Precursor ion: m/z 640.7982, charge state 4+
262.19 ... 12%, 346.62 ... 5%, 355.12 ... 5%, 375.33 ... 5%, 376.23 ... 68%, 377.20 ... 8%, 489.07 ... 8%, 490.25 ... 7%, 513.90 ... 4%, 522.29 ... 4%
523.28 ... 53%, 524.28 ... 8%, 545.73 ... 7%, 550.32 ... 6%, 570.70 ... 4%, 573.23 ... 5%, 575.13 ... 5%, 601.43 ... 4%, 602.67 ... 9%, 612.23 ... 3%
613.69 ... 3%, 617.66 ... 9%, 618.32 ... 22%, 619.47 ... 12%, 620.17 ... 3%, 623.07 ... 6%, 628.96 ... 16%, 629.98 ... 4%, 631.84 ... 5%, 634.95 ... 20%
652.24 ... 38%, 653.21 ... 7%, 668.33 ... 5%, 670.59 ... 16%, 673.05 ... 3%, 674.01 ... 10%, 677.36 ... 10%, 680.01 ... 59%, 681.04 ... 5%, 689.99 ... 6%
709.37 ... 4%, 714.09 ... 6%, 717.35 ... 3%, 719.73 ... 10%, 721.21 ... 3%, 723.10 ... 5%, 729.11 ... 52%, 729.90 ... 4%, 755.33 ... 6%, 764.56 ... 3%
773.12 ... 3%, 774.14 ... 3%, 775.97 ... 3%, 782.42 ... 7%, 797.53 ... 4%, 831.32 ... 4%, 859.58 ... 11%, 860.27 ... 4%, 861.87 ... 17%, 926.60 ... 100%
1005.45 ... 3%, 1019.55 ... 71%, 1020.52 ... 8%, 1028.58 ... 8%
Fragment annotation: y1 +K[TMT6plex] 376.23, y2 +F 523.28, y2++ 262.19, y8++ 652.24, b14++ 797.53, b15++ +E 861.87, b16++ +E 926.60, b16+++ 618.32, b17++ +W 1019.55, b17+++ 680.01, b18+++ +F 729.11, y1 isotope 377.20, y2 isotope 524.28
Matches:
1) SQLESHSDQNMHQAEEWFK[TMT6plex] - highly likely
Mods: a TMT 6/10/11-plex tag on K19
Cleavages seen: 6 of 18
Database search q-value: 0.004
Taxon: Homo sapiens
Precursor neutral mass: 2559.164 Da
Order not shown by the fragments: S1-M11, H12-A14

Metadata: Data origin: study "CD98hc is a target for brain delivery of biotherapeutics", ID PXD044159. The material is from Homo sapiens. Enzyme used for proteolysis: trypsin. MS instrument: Orbitrap Fusion | fragmentation: CID. Fragment masses are of low resolution, good to about 0.5 m/z.